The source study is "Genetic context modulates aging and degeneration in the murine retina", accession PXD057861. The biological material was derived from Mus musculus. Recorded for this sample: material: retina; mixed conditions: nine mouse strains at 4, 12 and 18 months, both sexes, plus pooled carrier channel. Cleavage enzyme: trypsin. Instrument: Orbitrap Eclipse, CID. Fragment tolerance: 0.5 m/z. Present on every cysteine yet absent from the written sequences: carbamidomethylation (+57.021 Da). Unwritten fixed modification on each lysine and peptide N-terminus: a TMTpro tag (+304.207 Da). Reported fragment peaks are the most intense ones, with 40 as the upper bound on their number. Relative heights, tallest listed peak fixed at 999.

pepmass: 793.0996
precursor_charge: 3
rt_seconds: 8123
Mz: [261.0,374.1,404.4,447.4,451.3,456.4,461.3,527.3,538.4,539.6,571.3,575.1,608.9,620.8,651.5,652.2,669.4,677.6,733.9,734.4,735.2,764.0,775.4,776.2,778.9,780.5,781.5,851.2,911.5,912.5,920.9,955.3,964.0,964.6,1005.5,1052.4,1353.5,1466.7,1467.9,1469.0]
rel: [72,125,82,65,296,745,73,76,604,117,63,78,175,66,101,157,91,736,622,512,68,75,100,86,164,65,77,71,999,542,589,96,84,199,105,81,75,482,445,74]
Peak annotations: y1 +K = 451.3; y2 +S = 538.4; y3 +L = 651.5; y5 +PY = 911.5; y5^2 = 456.4; b1 +V = 404.4; b8 = 1353.5; b8^2 = 677.6; b9 +I = 1466.7; b9^2 = 733.9; b12^2 +PYL = 920.9; b13^2 +S = 964.0; b13-H2O^2 = 955.3; y2+i = 539.6; y5+i = 912.5
Best candidate: VFNLNCWDIPYLSK
ID confidence: almost certain, 99%
PTMs: only the fixed ones; Calculated monoisotopic mass: 2376.2797 Da; Intensity explained: 66%; Protein match: Sphingomyelin phosphodiesterase 2 (Smpd2, O70572); Organism: Mus musculus; Neutral mass: 2376.277 Da